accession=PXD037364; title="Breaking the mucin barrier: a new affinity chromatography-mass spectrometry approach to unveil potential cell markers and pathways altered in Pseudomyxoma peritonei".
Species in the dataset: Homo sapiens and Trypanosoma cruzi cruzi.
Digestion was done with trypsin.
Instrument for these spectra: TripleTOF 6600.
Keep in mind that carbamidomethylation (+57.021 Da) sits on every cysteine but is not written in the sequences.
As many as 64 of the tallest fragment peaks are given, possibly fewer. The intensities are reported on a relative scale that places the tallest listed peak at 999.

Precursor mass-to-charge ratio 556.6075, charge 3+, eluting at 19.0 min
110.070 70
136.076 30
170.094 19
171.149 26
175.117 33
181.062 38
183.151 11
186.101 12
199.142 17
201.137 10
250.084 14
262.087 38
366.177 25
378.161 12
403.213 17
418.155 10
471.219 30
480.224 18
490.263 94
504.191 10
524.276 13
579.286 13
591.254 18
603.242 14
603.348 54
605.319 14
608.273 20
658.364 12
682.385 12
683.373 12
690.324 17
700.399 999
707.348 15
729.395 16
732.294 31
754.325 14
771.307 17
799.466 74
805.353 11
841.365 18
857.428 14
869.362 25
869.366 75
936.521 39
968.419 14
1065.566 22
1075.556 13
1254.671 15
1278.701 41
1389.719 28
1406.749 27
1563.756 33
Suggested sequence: NM(ox)QNVEHVPLSLDR, firm
Modifications: oxidation on M2
Elemental formula: C69H114N22O24S
Calculated mass: 1666.8097 Da
Precursor error: -5.4 ppm
Explained intensity: 76%
Measured neutral mass: 1666.801 Da
Fragment matches: 110.070 imm. H | 175.117 y1+ | 262.087 b2+ | 366.177 internal VEH | 471.219 internal QNVE | 480.224 internal NVEH | 490.263 y4+ | 504.191 b4+ | 524.276 y9-H2O++ | 603.348 y5+ | 682.385 y6-H2O+ | 683.373 y6-NH3+ | 700.399 y6+ | 732.294 b6+ | 799.466 y7+ | 841.365 a7+ | 869.362 b7+ | 936.521 y8+ | 968.419 b8+ | 1065.566 y9+ | 1278.701 y11+ | 1389.719 y12-NH3+ | 1406.749 y12+